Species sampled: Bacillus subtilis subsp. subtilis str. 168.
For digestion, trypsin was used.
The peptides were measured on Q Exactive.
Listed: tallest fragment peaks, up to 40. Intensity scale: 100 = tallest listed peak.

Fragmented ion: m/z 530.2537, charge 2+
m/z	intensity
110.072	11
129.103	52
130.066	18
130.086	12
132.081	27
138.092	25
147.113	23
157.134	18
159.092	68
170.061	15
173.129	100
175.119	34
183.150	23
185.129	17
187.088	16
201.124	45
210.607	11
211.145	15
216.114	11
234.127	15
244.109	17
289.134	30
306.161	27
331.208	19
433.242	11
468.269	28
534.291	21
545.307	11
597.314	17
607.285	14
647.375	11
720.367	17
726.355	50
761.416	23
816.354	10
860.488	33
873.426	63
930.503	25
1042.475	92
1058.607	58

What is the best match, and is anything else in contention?
1. WFEEHGVR [0.99]

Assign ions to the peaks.
  175.119 y1
  331.208 y3
  468.269 y4
  597.314 y5
  726.355 y6
  873.426 y7
  306.161 a2
  110.072 imm. H
  159.092 imm. W

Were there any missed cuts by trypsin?
Missed cleavages: none.